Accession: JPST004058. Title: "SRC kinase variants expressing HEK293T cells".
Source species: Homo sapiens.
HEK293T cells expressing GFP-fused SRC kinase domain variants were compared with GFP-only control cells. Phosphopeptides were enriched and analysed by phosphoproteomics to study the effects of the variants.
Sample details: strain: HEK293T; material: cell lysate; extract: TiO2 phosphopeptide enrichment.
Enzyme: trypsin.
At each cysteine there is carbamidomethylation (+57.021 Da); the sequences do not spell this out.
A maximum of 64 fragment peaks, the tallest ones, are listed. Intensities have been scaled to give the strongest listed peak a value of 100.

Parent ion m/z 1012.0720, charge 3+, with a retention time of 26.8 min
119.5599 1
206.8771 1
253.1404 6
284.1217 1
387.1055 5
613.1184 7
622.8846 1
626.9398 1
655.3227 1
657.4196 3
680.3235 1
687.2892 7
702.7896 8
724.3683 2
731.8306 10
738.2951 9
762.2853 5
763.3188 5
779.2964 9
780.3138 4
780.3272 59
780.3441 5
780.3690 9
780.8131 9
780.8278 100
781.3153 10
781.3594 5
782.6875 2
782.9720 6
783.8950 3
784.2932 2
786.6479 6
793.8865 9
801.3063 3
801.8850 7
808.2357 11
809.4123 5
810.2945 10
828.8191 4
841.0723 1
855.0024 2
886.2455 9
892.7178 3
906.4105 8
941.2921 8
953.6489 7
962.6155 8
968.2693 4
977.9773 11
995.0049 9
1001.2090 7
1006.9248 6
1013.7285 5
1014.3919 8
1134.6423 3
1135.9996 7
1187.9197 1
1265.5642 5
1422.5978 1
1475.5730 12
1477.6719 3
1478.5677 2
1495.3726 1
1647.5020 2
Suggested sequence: MDDQRCPLDDGQAGAAEAT(+79.97)AAPT(+79.97)LEDR
Confidence: toss-up
Alternatives: DDS(+79.97)FFGETSHNYHKFDSEYERMGR (long shot)
More than one sequence is compatible with the scan.
Neutral mass: 3033.194 Da
Labelled peaks, taking the likeliest candidate: 1475.5730 = y13; 738.2951 = y13^2; 702.7896 = y12^2; 780.3138 = b14^2